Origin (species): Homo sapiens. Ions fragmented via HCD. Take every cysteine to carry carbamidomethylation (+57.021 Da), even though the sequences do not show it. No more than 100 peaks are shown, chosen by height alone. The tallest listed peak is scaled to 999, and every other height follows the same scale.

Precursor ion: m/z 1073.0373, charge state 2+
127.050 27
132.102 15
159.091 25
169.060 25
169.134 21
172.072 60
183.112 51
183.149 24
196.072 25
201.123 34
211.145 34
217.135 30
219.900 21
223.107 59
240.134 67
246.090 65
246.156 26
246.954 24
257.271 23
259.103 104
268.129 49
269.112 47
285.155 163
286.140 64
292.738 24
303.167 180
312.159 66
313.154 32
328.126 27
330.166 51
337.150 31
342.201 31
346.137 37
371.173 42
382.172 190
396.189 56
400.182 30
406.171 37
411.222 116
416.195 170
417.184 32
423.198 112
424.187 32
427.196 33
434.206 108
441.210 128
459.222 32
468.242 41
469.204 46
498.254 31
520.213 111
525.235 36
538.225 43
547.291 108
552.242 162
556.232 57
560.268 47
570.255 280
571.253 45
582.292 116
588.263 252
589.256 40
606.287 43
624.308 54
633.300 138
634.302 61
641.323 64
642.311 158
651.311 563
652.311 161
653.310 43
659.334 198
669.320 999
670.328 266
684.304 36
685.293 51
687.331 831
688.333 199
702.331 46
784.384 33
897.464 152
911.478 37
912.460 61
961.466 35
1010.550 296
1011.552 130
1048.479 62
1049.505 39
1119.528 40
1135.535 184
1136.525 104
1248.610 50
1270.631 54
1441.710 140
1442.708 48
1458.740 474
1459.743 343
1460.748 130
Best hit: GGGSSLEVPIISSGGNWLMNGL
Est. probability: 99%
Could also be: n/a
PTMs: none
Precursor error: +1.3 ppm
Intensity explained: 63%
Observed mass: 2144.060 Da
Order taken from the database: S13-W17, N20-G21
Ions assigned: 132.10 y1, 159.09 imm W, 172.07 b3, 183.11 int SL-H2O, 183.15 int PI-CO, 201.12 int SL, 211.15 int PI, 246.09 int MN, 259.10 b4, 285.16 y3-H2O, 286.14 y3-NH3, 303.17 y3, 328.13 b5-H2O, 330.17 int SLE, 342.20 int LEV, 346.14 b5, 416.20 y4-H2O, 417.18 y4-NH3, 434.21 y4, 441.21 b6-H2O, 459.22 b6, 547.29 y5, 560.27 a7, 570.26 b7-H2O, 571.25 b7-H2O isotope, 588.26 b7, 659.33 a8, 669.32 b8-H2O, 670.33 b8-H2O isotope, 687.33 b8, 688.33 b8 isotope, 784.38 b9, 897.46 b10, 1010.55 b11, 1011.55 b11 isotope, 1048.48 y10, 1248.61 y12, 1441.71 y14-NH3, 1442.71 y14-NH3 isotope, 1458.74 y14, 1459.74 y14 isotope, 1460.75 y14 2nd isotope